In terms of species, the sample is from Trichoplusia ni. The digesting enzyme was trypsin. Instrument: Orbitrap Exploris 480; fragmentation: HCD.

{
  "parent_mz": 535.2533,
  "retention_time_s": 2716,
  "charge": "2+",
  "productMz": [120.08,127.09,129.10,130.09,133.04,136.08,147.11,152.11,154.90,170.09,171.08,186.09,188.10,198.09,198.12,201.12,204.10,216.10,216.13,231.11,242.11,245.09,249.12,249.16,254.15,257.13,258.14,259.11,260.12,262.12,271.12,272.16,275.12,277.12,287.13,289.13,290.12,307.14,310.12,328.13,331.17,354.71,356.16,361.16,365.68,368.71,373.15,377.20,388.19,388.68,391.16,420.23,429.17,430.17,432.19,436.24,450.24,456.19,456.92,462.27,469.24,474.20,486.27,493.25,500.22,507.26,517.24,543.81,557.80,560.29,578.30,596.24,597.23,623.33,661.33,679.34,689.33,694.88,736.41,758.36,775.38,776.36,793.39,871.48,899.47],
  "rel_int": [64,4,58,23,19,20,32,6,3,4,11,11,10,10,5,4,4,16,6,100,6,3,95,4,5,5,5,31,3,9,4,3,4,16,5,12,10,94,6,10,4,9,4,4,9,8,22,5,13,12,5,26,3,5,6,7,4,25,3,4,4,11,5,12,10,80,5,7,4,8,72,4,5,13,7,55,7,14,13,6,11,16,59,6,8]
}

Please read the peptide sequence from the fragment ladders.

For precursor m/z 535.2533 and charge 2+: neutral mass 1068.492 Da.

y series, read from the C-terminus, beginning at water plus a proton (19.018):
y1 147.11: +128.09 = K
y2 307.14: +160.03 = C(+57.02)
y3 420.23: +113.09 = L/I
y4 507.26: +87.03 = S
y5 578.30: +71.04 = A
y6 679.34: +101.04 = T
y7 793.39: +114.05 = N
Difference between MH+ and the last y ion: 276.11 = possibly E + F (order not shown)

b series (read from the N-terminus; start 1.007, a proton):
b2 277.12: +276.11 = possibly E + F (order not shown)
b3 391.16: +114.04 = N

From these steps alone: <gap 276.11>NTASLC(cam)K. Read L as L or I.

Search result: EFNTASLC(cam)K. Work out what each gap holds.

Gap 276.11 -> EF (276.111)
Whole peptide: calculated 1068.491 Da, measured 1068.492.

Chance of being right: 0.99
Fragment ions: immonium F at 120.08, y1-H2O+ at 129.10, y1-NH3+ at 130.09, immonium C(cam) at 133.04, y1+ at 147.11, internal NT-CO at 188.10, internal NT-H2O at 198.09, internal SL at 201.12, internal NT at 216.10, internal TAS-H2O at 242.11, a2+ at 249.12, internal ASL-H2O at 254.15, b2-H2O+ at 259.11, internal TAS at 260.12, internal FN at 262.12, internal ASL at 272.16, b2+ at 277.12, internal NTA at 287.13, y2-H2O+ at 289.13, y2-NH3+ at 290.12, y2+ at 307.14, y6-H2O++ at 331.17, internal SLC(cam) at 361.16, b3-H2O+ at 373.15, y7-H2O++ at 388.19, y7-NH3++ at 388.68, b3+ at 391.16, y3+ at 420.23, internal ASLC(cam) at 432.19, b4-H2O+ at 474.20, y4+ at 507.26, y5-H2O+ at 560.29, y5+ at 578.30, y6-H2O+ at 661.33, y6+ at 679.34, y7-H2O+ at 775.38, y7-NH3+ at 776.36, y7+ at 793.39